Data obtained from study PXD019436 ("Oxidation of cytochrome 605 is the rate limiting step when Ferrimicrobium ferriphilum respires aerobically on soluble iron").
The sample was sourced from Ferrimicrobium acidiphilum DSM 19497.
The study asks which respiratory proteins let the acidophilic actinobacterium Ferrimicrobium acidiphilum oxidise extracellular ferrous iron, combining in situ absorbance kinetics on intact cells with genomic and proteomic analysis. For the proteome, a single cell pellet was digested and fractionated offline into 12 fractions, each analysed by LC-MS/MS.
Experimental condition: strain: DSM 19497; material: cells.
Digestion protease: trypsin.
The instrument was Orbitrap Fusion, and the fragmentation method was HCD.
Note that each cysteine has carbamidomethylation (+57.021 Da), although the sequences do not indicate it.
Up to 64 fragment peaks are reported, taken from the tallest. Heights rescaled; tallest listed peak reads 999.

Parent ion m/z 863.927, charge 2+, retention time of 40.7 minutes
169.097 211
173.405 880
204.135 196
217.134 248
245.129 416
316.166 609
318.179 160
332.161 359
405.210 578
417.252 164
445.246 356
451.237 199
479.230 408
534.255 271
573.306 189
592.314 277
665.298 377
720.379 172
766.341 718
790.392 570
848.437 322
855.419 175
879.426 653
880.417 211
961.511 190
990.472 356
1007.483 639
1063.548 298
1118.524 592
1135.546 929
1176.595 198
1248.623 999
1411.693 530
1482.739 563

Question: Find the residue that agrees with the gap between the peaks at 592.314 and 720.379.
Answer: They sit 128.065 apart, and that matches glutamine (Q) (residue mass 128.059).

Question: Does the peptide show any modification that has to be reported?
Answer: No, none to report.

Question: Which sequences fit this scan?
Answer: FPAYLQQLTMESNGK, probability 99%

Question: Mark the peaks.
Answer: 169.097 PA internal | 204.135 y2+ | 217.134 a2+ | 245.129 b2+ | 316.166 b3+ | 318.179 y3+ | 332.161 PAY internal | 405.210 y4+ | 445.246 PAYL internal | 451.237 a4+ | 479.230 b4+ | 534.255 y5+ | 573.306 PAYLQ internal | 592.314 b5+ | 665.298 y6+ | 720.379 b6+ | 766.341 y7+ | 790.392 y14++ | 848.437 b7+ | 855.419 parent-NH3++ | 879.426 y8+ | 961.511 b8+ | 1007.483 y9+ | 1118.524 y10-NH3+ | 1135.546 y10+ | 1248.623 y11+ | 1411.693 y12+ | 1482.739 y13+

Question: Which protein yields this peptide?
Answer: Glucose-6-phosphate isomerase (pgi, A0A0D8FXW8), residues 350 to 364.

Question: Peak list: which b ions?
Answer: b2, b3, b4, b5, b6, b7 and b8.

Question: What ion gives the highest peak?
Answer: m/z 1248.623 is labelled y11+, which refers to the last 11 residues (LQQLTMESNGK), charge 1+.

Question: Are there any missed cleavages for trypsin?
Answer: None present.